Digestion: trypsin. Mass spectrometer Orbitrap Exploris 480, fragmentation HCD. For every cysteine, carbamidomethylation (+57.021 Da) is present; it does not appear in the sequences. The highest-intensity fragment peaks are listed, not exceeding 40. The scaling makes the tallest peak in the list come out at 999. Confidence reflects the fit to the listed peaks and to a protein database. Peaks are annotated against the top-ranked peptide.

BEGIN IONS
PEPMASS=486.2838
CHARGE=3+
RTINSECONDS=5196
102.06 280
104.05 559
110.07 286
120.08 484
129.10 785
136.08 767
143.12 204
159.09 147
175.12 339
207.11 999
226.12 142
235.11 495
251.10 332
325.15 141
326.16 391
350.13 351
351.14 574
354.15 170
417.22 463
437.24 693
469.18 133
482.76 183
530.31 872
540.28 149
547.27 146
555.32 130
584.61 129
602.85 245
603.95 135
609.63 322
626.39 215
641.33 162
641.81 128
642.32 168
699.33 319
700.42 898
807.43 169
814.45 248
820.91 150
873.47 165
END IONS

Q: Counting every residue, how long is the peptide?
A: Length: 13 residues.

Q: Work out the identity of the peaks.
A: {"175.12": "y1", "417.22": "y3", "530.31": "y4", "700.42": "y6", "626.39": "b6", "814.45": "b8", "104.05": "imm. M"}

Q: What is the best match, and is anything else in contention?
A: VKLGDIMGILNQR
Reliability: 0.99
Other candidates: none

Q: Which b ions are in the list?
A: b6 and b8.

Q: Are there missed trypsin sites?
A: After K2; 1 in total.

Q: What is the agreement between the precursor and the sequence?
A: The calculated m/z comes out at 486.2817, for an error of +4.4 ppm.

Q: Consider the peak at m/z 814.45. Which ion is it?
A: The peak at m/z 814.45 is assigned to b8, which represents the first 8 residues (VKLGDIMG), charge 1+.